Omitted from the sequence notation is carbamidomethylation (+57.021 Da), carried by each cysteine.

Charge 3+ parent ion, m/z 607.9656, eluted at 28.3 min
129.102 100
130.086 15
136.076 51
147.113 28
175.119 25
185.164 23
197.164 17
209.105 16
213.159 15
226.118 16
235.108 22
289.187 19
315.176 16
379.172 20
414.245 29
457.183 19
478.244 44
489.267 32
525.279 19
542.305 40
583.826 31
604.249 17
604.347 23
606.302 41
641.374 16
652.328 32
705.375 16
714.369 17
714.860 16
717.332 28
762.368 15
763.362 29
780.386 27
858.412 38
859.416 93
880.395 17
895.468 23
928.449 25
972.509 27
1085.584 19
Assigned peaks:
y1	147.113
y3	289.187
y5	489.267
y6	652.328
y7	780.386
b5	604.347
b8	895.468
y1-18	129.102
y1-17	130.086
y7-17	763.362
imm Y	136.076
Matches:
1) KFNTLFSGM(ox)QYAEAAK (0.90)
Modified residues: oxidation on M9 | Molecular formula: C82H124N20O25S | Calculated mass: 1820.8767 Da | Error: -1.0 ppm | Share of listed intensity explained: 34% | Backbone bonds with an ion: 7 of 15 | Order not shown by the fragments: K1-L5, F6-G8, A12-E13

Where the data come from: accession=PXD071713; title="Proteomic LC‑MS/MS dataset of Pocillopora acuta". The biological material was derived from Pocillopora acuta. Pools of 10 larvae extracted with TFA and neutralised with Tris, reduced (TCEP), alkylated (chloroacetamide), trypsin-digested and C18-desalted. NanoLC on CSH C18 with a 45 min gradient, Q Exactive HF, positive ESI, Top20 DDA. Sample details: material: whole larvae (pool of 10); time: stage 4 settler. The proteins underwent trypsin digestion. Instrument and fragmentation method: Q Exactive HF, HCD.